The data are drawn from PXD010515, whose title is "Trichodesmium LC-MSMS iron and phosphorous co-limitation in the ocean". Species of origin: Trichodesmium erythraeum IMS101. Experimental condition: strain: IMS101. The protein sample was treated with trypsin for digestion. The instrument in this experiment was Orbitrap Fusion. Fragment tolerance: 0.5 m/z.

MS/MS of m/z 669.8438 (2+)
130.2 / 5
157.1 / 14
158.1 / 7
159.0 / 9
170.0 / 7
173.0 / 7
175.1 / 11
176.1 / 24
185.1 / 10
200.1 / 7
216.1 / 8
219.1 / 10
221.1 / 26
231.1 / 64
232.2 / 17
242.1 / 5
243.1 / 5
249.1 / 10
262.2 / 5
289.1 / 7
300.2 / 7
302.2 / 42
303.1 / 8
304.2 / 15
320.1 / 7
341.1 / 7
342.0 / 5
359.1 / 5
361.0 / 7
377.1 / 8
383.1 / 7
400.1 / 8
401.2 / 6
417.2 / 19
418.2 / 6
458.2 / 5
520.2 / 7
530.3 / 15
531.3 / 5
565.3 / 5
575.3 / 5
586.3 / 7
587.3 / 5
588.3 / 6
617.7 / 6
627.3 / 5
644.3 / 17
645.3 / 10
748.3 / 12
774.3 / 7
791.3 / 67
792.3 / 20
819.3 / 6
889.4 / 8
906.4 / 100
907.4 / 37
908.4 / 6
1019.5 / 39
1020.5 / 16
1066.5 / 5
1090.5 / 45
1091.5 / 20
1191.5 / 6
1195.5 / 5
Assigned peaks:
906.4 → y7
791.3 → y6
231.1 → b2-H2O
1090.5 → y9
302.2 → b3-H2O
1019.5 → y8
907.4 → y7 M+1
221.1 → a2
1091.5 → y9 M+1
417.2 → y3
644.3 → y5
1020.5 → y8 M+1
530.3 → y4
157.1 → y1-H2O
175.1 → y1
249.1 → b2
889.4 → y7-NH3
400.1 → y3-NH3
520.2 → a5
774.3 → y6-NH3
289.1 → y2
320.1 → b3
418.2 → y3 M+1
1191.5 → y10
627.3 → y5-NH3
531.3 → y4 M+1
Ranking:
* FTAIDFNIQNR 99%
Modified residues: none; Elemental formula: C60H91N17O18; Calculated mass: 1337.6728 Da; Mass error: +0.2 ppm; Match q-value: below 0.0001; From protein: PAP fibrillin (Tery_4591, Q10W07)